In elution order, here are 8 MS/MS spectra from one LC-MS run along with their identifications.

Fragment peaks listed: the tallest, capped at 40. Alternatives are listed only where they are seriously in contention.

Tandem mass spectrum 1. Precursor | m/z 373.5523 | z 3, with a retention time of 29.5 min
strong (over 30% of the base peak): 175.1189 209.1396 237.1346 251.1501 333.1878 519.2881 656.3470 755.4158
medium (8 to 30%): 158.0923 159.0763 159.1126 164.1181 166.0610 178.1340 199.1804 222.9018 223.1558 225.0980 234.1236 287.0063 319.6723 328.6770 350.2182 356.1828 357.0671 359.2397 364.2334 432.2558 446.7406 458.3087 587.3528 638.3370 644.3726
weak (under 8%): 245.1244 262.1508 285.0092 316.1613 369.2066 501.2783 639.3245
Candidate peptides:
1. LLHVHSVASR, 99%
Share of listed intensity explained: 79% | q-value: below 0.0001 | Organism: Cajanus cajan
Fragment annotation:
175.1189,y1
262.1508,y2
333.1878,y3
432.2558,y4
519.2881,y5
656.3470,y6
328.6770,y6++
755.4158,y7
446.7406,y8++
364.2334,b3
158.0923,y1-NH3
245.1244,y2-NH3
316.1613,y3-NH3
501.2783,y5-H2O
638.3370,y6-H2O
639.3245,y6-NH3
319.6723,y6-H2O++
369.2066,y7-H2O++
199.1804,a2
159.0763,int. AS
209.1396,int. HV-CO
223.1558,int. LH-CO
225.0980,int. HS
237.1346,int. HV
251.1501,int. LH
350.2182,int. LHV

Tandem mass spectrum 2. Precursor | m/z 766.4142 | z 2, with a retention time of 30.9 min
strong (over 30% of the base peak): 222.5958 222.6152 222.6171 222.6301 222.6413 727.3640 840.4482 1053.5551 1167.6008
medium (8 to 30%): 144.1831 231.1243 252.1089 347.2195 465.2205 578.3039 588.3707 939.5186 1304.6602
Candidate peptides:
1. VKHNNVIPNGHFR, 99%
Share of listed intensity explained: 49% | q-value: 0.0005 | Organism: Cajanus cajan
Fragment annotation:
727.3640,y6
840.4482,y7
939.5186,y8
1053.5551,y9
1167.6008,y10
1304.6602,y11
347.2195,b3-H2O
252.1089,int. HN
465.2205,int. HNNV

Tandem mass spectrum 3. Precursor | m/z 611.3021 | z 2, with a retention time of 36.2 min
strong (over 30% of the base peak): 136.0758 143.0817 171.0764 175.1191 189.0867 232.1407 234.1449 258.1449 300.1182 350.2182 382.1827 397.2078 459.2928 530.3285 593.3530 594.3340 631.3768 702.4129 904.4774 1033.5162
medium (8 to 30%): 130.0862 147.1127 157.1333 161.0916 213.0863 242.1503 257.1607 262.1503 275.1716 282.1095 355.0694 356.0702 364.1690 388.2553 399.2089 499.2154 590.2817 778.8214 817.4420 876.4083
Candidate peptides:
1. STESDATAALQK, 99%
Share of listed intensity explained: 48% | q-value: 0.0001 | Organism: Cajanus cajan
Fragment annotation:
147.1127,y1
275.1716,y2
388.2553,y3
459.2928,y4
530.3285,y5
631.3768,y6
702.4129,y7
817.4420,y8
904.4774,y9
1033.5162,y10
189.0867,b2
130.0862,y1-NH3
257.1607,y2-H2O
258.1449,y2-NH3
171.0764,b2-H2O
300.1182,b3-H2O
161.0916,a2
143.0817,int. AA
242.1503,int. LQ

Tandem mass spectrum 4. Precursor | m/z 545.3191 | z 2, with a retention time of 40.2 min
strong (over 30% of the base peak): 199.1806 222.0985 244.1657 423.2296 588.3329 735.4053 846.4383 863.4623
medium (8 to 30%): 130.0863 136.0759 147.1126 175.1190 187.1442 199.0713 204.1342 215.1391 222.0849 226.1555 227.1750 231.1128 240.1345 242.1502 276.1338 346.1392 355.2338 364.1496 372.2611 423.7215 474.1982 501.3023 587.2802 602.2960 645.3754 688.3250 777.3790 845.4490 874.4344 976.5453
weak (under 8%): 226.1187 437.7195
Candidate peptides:
1. IIQFSEKPK, 99%
Share of listed intensity explained: 68% | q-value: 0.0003
Fragment annotation:
147.1126,y1
244.1657,y2
372.2611,y3
501.3023,y4
588.3329,y5
735.4053,y6
863.4623,y7
976.5453,y8
227.1750,b2
355.2338,b3
130.0863,y1-NH3
226.1555,y2-H2O
242.1502,y4-H2O++
845.4490,y7-H2O
846.4383,y7-NH3
423.2296,y7-H2O++
423.7215,y7-NH3++
199.1806,a2
276.1338,int. QF
346.1392,int. FSE-H2O
364.1496,int. FSE

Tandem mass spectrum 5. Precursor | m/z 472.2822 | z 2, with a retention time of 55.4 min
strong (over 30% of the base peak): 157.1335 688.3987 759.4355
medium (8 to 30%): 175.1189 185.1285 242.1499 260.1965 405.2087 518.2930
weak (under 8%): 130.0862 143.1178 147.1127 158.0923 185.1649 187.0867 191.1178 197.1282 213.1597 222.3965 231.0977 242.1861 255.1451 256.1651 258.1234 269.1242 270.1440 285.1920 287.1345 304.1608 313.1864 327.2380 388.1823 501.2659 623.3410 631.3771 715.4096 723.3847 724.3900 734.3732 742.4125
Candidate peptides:
1. AIAGIITER, 99%
Share of listed intensity explained: 81% | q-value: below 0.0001 | Organism: Cajanus cajan
Fragment annotation:
175.1189,y1
304.1608,y2
405.2087,y3
518.2930,y4
631.3771,y5
688.3987,y6
759.4355,y7
185.1285,b2
256.1651,b3
313.1864,b4
158.0923,y1-NH3
287.1345,y2-NH3
388.1823,y3-NH3
501.2659,y4-NH3
742.4125,y7-NH3
157.1335,a2
285.1920,a4
231.0977,int. TE
242.1499,int. IAG

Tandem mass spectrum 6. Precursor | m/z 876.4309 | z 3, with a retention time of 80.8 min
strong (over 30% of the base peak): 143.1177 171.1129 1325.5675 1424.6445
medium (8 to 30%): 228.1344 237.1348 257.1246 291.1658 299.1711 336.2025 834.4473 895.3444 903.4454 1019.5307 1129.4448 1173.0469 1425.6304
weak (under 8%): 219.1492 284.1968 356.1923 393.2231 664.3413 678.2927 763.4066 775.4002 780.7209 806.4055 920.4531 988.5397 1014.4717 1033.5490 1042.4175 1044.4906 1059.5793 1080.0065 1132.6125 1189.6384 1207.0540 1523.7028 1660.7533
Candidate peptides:
1. AVINAAEAAGVHVVPVSFGC[Carbamidomethyl]EEESGK, 99%
Share of listed intensity explained: 68% | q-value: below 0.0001 | Organism: Cajanus cajan
Fragment annotation:
291.1658,y3
678.2927,y6
895.3444,y8
1042.4175,y9
1129.4448,y10
1325.5675,y12
1424.6445,y13
1523.7028,y14
1660.7533,y15
1044.4906,y20++
1080.0065,y21++
171.1129,b2
284.1968,b3
143.1177,a2
228.1344,int. IN
237.1348,int. VH
257.1246,int. NAA
299.1711,int. INA
336.2025,int. VHV
393.2231,int. GVHV

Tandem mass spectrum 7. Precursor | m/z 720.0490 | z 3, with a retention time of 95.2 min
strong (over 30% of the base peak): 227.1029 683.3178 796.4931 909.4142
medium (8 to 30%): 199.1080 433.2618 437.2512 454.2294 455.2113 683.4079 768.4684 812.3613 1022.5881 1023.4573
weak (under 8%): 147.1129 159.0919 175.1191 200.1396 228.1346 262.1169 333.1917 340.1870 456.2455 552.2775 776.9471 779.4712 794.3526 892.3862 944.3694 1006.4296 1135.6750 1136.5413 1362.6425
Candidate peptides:
1. LKVDINIPELNPEMDVYR, 99%
Share of listed intensity explained: 85% | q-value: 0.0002 | Organism: Cajanus cajan
Fragment annotation:
175.1191,y1
437.2512,y3
552.2775,y4
683.3178,y5
812.3613,y6
909.4142,y7
455.2113,y7++
1023.4573,y8
1136.5413,y9
1362.6425,y11
683.4079,b6
796.4931,b7
1022.5881,b9
1135.6750,b10
794.3526,y6-H2O
892.3862,y7-NH3
1006.4296,y8-NH3
779.4712,b7-NH3
199.1080,int. PE-CO
200.1396,int. IN-CO
227.1029,int. PE
228.1346,int. IN
340.1870,int. IPE
454.2294,int. NIPE
456.2455,int. DINI

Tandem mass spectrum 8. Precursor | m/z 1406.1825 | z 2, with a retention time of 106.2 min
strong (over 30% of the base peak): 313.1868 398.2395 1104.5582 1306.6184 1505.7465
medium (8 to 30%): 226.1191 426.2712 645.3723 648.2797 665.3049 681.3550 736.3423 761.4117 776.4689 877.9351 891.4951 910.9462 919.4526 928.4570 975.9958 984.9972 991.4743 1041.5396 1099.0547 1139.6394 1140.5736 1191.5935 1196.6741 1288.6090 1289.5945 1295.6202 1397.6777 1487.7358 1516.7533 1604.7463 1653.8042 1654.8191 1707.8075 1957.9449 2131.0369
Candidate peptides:
1. GPLNNWATHLSDPLHTTIIDTFSSSS, 90%
Share of listed intensity explained: 68% | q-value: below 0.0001 | Organism: Cajanus cajan
Fragment annotation:
1295.6202,y12
1505.7465,y14
1707.8075,y16
910.9462,y17++
1957.9449,y18
991.4743,b9
1104.5582,b10
1191.5935,b11
1306.6184,b12
1516.7533,b14
1653.8042,b15
877.9351,b16++
928.4570,b17++
984.9972,b18++
1041.5396,b19++
1099.0547,b20++
1487.7358,y14-H2O
665.3049,b6-NH3
736.3423,b7-NH3
1288.6090,b12-H2O
1289.5945,b12-NH3
919.4526,b17-H2O++
975.9958,b18-H2O++
1140.5736,b21-H2O++
1397.6777,parent-NH3++
1654.8191,b15 isotope

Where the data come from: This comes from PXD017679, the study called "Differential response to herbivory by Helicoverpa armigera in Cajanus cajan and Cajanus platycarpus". The sample comes from Cajanus cajan. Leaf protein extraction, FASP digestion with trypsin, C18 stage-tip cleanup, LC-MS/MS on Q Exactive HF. Sample conditions: material: leaf. The peptides come from proteins digested with trypsin. Instrument: Q Exactive HF.